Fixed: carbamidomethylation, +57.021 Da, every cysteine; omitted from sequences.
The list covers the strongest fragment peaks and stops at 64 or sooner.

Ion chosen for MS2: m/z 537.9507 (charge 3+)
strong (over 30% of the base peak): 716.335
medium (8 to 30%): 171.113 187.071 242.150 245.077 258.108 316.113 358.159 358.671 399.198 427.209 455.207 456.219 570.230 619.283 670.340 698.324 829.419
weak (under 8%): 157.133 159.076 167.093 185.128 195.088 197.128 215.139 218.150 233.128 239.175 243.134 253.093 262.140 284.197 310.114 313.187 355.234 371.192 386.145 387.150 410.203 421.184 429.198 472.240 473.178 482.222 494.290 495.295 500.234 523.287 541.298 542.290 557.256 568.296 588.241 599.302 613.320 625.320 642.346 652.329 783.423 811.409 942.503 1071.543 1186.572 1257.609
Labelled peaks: [(262.140, "y2+ +DK"), (399.198, "y3+ +H"), (456.219, "y4+ +G"), (619.283, "y5+ +Y"), (716.335, "y6+ +P"), (358.671, "y6++"), (829.419, "y7+ +L"), (942.503, "y8+ +L"), (1071.543, "y9+ +E"), (1186.572, "y10+ +D"), (1257.609, "y11+ +A"), (171.113, "b2+ +LG"), (284.197, "b3+ +I"), (355.234, "b4+ +A"), (541.298, "b6+ +AD"), (670.340, "b7+ +E"), (783.423, "b8+ +L"), (698.324, "y6-H2O+"), (811.409, "y7-H2O+"), (523.287, "b6-H2O+"), (652.329, "b7-H2O+"), (642.346, "a7+"), (157.133, "IA-CO internal"), (159.076, "AD-CO internal"), (167.093, "GH-CO internal"), (185.128, "IA internal"), (187.071, "AD internal"), (195.088, "GH internal"), (215.139, "EL-CO internal"), (242.150, "GIA internal"), (243.134, "EL internal"), (245.077, "DE internal"), (253.093, "HD internal"), (258.108, "AAD internal"), (310.114, "GHD internal"), (313.187, "GIAA internal"), (316.113, "ADE internal"), (358.159, "DEL internal"), (371.192, "IAAD internal"), (387.150, "AADE internal"), (429.198, "ADEL internal"), (455.207, "PYGH internal"), (473.178, "YGHD internal"), (570.230, "PYGHD internal")]
Possible identities:
* LGIAADELLPYGHDK (high)
Modified residues: none
Chemical formula: C73H114N18O23
Error: -0.1 ppm
Matched intensity: 83%
Backbone bonds with an ion: 12 of 14
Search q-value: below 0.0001
Protein: Formate--tetrahydrofolate ligase (fhs1, Q5LNV0)
Protein positions: 25-39
Order not fixed by the main ion series: L1-G2, D14-K15

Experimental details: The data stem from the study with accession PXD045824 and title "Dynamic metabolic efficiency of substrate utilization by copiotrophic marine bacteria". Species in the dataset: Alteromonas macleodii and Ruegeria pomeroyi DSS-3. Experimental condition: strain: DSS-3; material: cells; medium: glucose + acetate. Digested with trypsin. MS/MS acquired on Orbitrap Fusion.